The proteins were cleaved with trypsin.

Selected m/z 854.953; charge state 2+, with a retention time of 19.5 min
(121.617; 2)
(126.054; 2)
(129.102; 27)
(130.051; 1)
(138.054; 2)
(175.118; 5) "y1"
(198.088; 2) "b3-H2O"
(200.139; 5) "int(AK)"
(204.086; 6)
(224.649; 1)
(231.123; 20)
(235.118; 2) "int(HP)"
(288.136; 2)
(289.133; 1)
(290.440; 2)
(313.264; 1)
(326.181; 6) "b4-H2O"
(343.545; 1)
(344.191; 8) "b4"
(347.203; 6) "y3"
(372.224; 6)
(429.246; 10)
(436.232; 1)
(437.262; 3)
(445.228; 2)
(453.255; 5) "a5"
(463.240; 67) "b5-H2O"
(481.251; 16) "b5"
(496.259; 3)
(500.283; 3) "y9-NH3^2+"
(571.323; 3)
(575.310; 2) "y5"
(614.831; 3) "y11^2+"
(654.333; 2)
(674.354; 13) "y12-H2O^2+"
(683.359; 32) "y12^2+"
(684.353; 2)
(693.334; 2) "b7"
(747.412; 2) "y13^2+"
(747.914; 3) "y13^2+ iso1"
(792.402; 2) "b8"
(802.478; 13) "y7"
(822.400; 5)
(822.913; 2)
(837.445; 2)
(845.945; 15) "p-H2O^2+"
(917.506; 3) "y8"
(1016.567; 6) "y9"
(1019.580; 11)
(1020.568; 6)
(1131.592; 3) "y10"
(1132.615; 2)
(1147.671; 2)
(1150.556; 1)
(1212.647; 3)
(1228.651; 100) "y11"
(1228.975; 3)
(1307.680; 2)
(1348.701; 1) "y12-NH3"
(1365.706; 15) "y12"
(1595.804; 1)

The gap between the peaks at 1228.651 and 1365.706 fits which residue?
Delta = 137.055; match: histidine (H) (residue mass 137.059).

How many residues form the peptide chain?
Peptide length = 16 residues.

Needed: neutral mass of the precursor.
Using (m/z − 1.00728) × 2, the mass is 1707.891 Da.

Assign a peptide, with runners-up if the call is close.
{"GSAKHPDVDKVVEATR": "99%"}